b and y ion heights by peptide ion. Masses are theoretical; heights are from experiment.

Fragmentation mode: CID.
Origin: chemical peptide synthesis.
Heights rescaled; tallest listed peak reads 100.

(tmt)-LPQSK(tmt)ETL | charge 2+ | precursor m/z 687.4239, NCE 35
343.254 Th / 37 (b1+)
506.831 Th / 6 (b5++)
516.300 Th / 18 (y7++)
568.366 Th / 3 (b3+)
571.353 Th / 25 (b6++)
621.877 Th / 20 (b7++)
655.398 Th / 6 (b4+)
719.450 Th / 3 (y4+)
806.482 Th / 7 (y5+)
934.541 Th / 2 (y6+)
1031.593 Th / 100 (y7+)

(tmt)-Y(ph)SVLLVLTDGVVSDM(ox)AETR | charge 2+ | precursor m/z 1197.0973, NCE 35
473.200 Th / 7 (b1+)
476.246 Th / 4 (y4+)
560.232 Th / 8 (b2+)
598.267 Th / 2 (y11++)
623.282 Th / 15 (y5+)
648.790 Th / 2 (y12++)
659.300 Th / 11 (b3+)
705.332 Th / 3 (y13++)
738.309 Th / 4 (y6+)
772.384 Th / 31 (b4+)
825.341 Th / 16 (y7+)
867.951 Th / 2 (y16++)
885.468 Th / 45 (b5+)
917.485 Th / 6 (y17++)
924.409 Th / 16 (y8+)
961.001 Th / 4 (y18++)
984.537 Th / 65 (b6+)
1023.478 Th / 14 (y9+)
1080.499 Th / 97 (y10+)
1097.621 Th / 43 (b7+)
1198.669 Th / 2 (b8+)
1296.574 Th / 27 (y12+)
1313.696 Th / 100 (b9+)
1370.717 Th / 6 (b10+)
1409.658 Th / 37 (y13+)
1469.785 Th / 14 (b11+)
1508.726 Th / 22 (y14+)
1568.854 Th / 11 (b12+)
1621.810 Th / 11 (y15+)
1655.886 Th / 1 (b13+)
1734.894 Th / 7 (y16+)
1770.913 Th / 17 (b14+)
1833.963 Th / 2 (y17+)
1917.948 Th / 2 (b15+)
1920.995 Th / 2 (y18+)
1988.985 Th / 1 (b16+)

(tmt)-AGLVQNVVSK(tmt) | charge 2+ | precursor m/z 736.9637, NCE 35
301.207 Th / 21 (b1+)
358.229 Th / 28 (b2+)
376.276 Th / 41 (y1+)
463.308 Th / 100 (y2+)
471.313 Th / 96 (b3+)
562.376 Th / 93 (y3+)
570.381 Th / 90 (b4+)
586.864 Th / 3 (y9++)
661.445 Th / 26 (y4+)
698.440 Th / 49 (b5+)
775.488 Th / 63 (y5+)
812.483 Th / 45 (b6+)
903.546 Th / 80 (y6+)
911.551 Th / 80 (b7+)
1002.615 Th / 73 (y7+)
1010.620 Th / 73 (b8+)
1097.652 Th / 28 (b9+)
1115.699 Th / 26 (y8+)
1172.720 Th / 51 (y9+)

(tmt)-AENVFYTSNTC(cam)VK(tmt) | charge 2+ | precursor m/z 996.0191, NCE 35
301.207 Th / 5 (b1+)
376.276 Th / 35 (y1+)
430.250 Th / 31 (b2+)
475.344 Th / 15 (y2+)
544.293 Th / 75 (b3+)
635.375 Th / 24 (y3+)
643.361 Th / 86 (b4+)
736.422 Th / 30 (y4+)
790.430 Th / 89 (b5+)
850.465 Th / 29 (y5+)
937.497 Th / 66 (y6+)
953.493 Th / 66 (b6+)
1038.545 Th / 85 (y7+)
1054.541 Th / 33 (b7+)
1141.573 Th / 12 (b8+)
1201.608 Th / 90 (y8+)
1255.616 Th / 17 (b9+)
1348.677 Th / 100 (y9+)
1356.663 Th / 11 (b10+)
1447.745 Th / 17 (y10+)
1516.694 Th / 11 (b11+)
1561.788 Th / 25 (y11+)
1615.762 Th / 18 (b12+)
1690.831 Th / 11 (y12+)

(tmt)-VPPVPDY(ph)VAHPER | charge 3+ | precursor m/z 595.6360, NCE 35
175.119 Th / 3 (y1+)
269.640 Th / 3 (y4++)
304.162 Th / 1 (y2+)
305.159 Th / 2 (y5++)
329.239 Th / 42 (b1+)
354.693 Th / 2 (y6++)
401.214 Th / 35 (y3+)
426.291 Th / 5 (b2+)
476.208 Th / 11 (y7++)
523.344 Th / 3 (b3+)
533.721 Th / 9 (y8++)
538.273 Th / 19 (y4+)
582.248 Th / 100 (y9++)
609.310 Th / 11 (y5+)
622.413 Th / 89 (b4+)
631.782 Th / 3 (y10++)
680.308 Th / 5 (y11++)
692.847 Th / 22 (b10++)
708.379 Th / 8 (y6+)
719.465 Th / 2 (b5+)
728.835 Th / 33 (y12++)
741.373 Th / 7 (b11++)
805.895 Th / 14 (b12++)
834.492 Th / 4 (b6+)
951.408 Th / 3 (y7+)
1066.435 Th / 4 (y8+)
1077.522 Th / 2 (b7+)
1163.488 Th / 16 (y9+)
1176.590 Th / 1 (b8+)
1247.627 Th / 5 (b9+)

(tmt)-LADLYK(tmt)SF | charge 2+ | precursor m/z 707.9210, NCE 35
343.254 Th / 19 (b1+)
414.291 Th / 10 (b2+)
529.318 Th / 100 (b3+)
581.865 Th / 38 (b6++)
610.376 Th / 17 (y3+)
625.381 Th / 32 (b7++)
642.402 Th / 40 (b4+)
773.440 Th / 18 (y4+)
805.466 Th / 11 (b5+)
886.524 Th / 91 (y5+)
1001.551 Th / 19 (y6+)
1072.588 Th / 30 (y7+)

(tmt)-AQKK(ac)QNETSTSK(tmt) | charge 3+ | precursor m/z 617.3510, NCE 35
301.207 Th / 2 (b1+)
364.237 Th / 5 (b4++)
376.276 Th / 38 (y1+)
428.266 Th / 16 (b5++)
429.266 Th / 11 (b2+)
441.243 Th / 3 (y6++)
463.308 Th / 53 (y2+)
485.288 Th / 18 (b6++)
498.264 Th / 5 (y7++)
549.809 Th / 56 (b7++)
557.361 Th / 12 (b3+)
562.293 Th / 9 (y8++)
564.355 Th / 57 (y3+)
600.333 Th / 100 (b8++)
643.849 Th / 12 (b9++)
647.346 Th / 8 (y9++)
651.387 Th / 65 (y4+)
694.373 Th / 18 (b10++)
711.393 Th / 3 (y10++)
727.466 Th / 19 (b4+)
752.435 Th / 57 (y5+)
855.525 Th / 11 (b5+)
881.478 Th / 14 (y6+)
969.568 Th / 1 (b6+)
995.521 Th / 11 (y7+)
1098.610 Th / 1 (b7+)
1123.579 Th / 1 (y8+)

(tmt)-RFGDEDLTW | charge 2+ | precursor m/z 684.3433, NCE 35
205.097 Th / 2 (y1+)
306.145 Th / 6 (y2+)
353.198 Th / 20 (b4++)
386.271 Th / 2 (b1+)
417.719 Th / 6 (b5++)
475.232 Th / 100 (b6++)
531.775 Th / 18 (b7++)
533.340 Th / 1 (b2+)
582.298 Th / 25 (b8++)
590.361 Th / 3 (b3+)
663.298 Th / 5 (y5+)
705.388 Th / 12 (b4+)
778.325 Th / 1 (y6+)
834.431 Th / 1 (b5+)
949.458 Th / 8 (b6+)
1062.542 Th / 7 (b7+)
1163.589 Th / 4 (b8+)

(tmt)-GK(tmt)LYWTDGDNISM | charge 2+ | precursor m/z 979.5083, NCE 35
604.366 Th / 4 (b6++)
644.450 Th / 3 (b2+)
661.879 Th / 100 (b7++)
690.390 Th / 2 (b8++)
747.903 Th / 81 (b9++)
757.534 Th / 6 (b3+)
804.925 Th / 69 (b10++)
852.340 Th / 7 (y8+)
861.467 Th / 64 (b11++)
904.983 Th / 16 (b12++)
920.597 Th / 11 (b4+)
1038.420 Th / 2 (y9+)
1106.676 Th / 8 (b5+)
1207.724 Th / 4 (b6+)
1322.751 Th / 9 (b7+)
1379.772 Th / 1 (b8+)
1494.799 Th / 2 (b9+)

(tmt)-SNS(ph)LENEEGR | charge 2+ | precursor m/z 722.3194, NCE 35
232.140 Th / 33 (y2+)
317.202 Th / 10 (b1+)
361.183 Th / 37 (y3+)
431.245 Th / 18 (b2+)
490.226 Th / 13 (y4+)
598.244 Th / 3 (b3+)
604.269 Th / 70 (y5+)
733.311 Th / 24 (y6+)
840.370 Th / 36 (b5+)
846.395 Th / 100 (y7+)
954.413 Th / 10 (b6+)
1013.394 Th / 6 (y8+)
1083.456 Th / 21 (b7+)
1127.437 Th / 3 (y9+)
1212.498 Th / 26 (b8+)
1269.520 Th / 6 (b9+)

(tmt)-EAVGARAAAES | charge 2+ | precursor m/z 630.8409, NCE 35
359.213 Th / 13 (b1+)
377.167 Th / 1 (y4+)
407.243 Th / 11 (b6++)
430.250 Th / 13 (b2+)
442.761 Th / 3 (b7++)
448.204 Th / 1 (y5+)
478.280 Th / 8 (b8++)
513.798 Th / 18 (b9++)
529.318 Th / 14 (b3+)
578.320 Th / 100 (b10++)
586.340 Th / 10 (b4+)
604.305 Th / 2 (y6+)
657.377 Th / 7 (b5+)
675.342 Th / 3 (y7+)
732.363 Th / 15 (y8+)
813.478 Th / 1 (b6+)
831.432 Th / 10 (y9+)
884.515 Th / 2 (b7+)
902.469 Th / 23 (y10+)
1026.589 Th / 1 (b9+)